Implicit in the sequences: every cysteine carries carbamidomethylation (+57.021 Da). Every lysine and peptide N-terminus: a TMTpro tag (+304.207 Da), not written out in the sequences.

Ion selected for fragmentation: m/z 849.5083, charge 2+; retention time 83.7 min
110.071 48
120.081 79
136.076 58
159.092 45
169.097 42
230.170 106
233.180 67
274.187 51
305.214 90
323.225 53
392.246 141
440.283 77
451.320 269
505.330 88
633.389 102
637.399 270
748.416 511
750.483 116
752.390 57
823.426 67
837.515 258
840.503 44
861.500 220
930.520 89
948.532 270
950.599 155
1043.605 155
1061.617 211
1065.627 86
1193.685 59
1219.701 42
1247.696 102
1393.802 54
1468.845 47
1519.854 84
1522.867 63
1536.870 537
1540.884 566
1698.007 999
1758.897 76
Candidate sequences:
1) SLQDISLWK: near certain
Formula: C66[13C]14H130N14[15N]4O21; Theoretical neutral mass: 1697.0009 Da; Precursor error: +0.7 ppm; Explained intensity: 67%; Bonds covered: 8 of 8; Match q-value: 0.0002; Order not fixed by the main ion series: none
Ion assignments: y1 (451.320), y2 (637.399), y3 (750.483), y4 (837.515), y5 (950.599), y6 (1065.627), y7 (1193.685), b1 (392.246), b2 (505.330), b3 (633.389), b4 (748.416), b5 (861.500), b6 (948.532), b7 (1061.617), b8 (1247.696), b6-H2O (930.520), b7-H2O (1043.605), a8 (1219.701), precursor-H2O^2 (840.503), precursor (1698.007), immonium W (159.092), tag ion (305.214)

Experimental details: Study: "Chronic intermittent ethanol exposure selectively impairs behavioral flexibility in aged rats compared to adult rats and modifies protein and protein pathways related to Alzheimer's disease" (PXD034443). This sample is of Rattus norvegicus origin. Recorded for this sample: material: hippocampus; time: aged (70 weeks old at start); tmt mix: ethanol gavage and water gavage rats; fraction: 14. The digest was prepared with trypsin. The mass spectrometer used for acquisition was Q Exactive HF.